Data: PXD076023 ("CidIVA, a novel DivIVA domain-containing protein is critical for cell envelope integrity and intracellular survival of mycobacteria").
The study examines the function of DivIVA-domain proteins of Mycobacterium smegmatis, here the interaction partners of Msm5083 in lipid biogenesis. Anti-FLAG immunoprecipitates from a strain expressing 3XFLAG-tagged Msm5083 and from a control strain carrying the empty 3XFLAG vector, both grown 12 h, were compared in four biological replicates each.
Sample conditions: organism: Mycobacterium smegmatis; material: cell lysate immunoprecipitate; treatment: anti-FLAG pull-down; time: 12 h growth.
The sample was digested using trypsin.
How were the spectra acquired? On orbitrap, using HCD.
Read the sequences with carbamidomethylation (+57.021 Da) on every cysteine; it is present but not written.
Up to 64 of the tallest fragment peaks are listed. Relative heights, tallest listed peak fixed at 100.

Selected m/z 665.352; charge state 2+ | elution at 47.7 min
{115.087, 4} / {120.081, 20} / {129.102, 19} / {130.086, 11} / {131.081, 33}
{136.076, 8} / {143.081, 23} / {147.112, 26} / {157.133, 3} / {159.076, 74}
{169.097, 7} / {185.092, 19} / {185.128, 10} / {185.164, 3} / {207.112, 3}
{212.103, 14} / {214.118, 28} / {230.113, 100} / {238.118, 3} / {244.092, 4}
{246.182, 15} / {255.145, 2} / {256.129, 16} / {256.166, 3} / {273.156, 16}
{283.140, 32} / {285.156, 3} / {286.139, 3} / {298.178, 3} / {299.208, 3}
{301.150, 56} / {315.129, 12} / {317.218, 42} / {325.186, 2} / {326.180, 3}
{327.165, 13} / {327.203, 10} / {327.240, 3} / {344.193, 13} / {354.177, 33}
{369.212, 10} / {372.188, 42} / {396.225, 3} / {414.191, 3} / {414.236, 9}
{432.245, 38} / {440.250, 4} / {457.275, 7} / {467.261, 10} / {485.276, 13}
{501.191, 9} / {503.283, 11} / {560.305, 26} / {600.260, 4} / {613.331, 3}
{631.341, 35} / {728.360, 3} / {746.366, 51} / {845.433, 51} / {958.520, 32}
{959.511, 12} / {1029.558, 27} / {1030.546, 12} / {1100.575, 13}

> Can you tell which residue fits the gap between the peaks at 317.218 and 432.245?
The residue matching the gap of 115.027 is aspartate (D), residue mass 115.027.

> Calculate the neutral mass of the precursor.
1328.689 Da, calculated as (m/z − 1.00728) × 2.

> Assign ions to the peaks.
115.087	internal AA-CO
129.102	y1-H2O
130.086	y1-NH3
131.081	a2
143.081	internal AA
147.112	y1
157.133	internal AL-CO
159.076	b2
185.128	internal AL
212.103	b3-H2O
214.118	internal AAA
230.113	b3
244.092	internal DAG
246.182	y2
256.166	internal AAL
273.156	a4
283.140	b4-H2O
285.156	internal AAAA
286.139	internal VDA
299.208	y3-H2O
301.150	b4
315.129	internal DAGA
317.218	y3
327.203	internal AAAL
344.193	a5
354.177	b5-H2O
372.188	b5
414.236	y4-H2O
432.245	y4
457.275	a6
467.261	b6-H2O
485.276	b6
503.283	y5
560.305	y6
613.331	y7-H2O
631.341	y7
728.360	y8-H2O
746.366	y8
845.433	y9
958.520	y10
1029.558	y11

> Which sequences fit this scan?
1. SAAAALVDAGADAVK: 99%

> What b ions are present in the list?
b2, b3, b4, b5 and b6.

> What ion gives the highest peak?
The peak at m/z 230.113 is b3: the first 3 residues (SAA), charge 1+.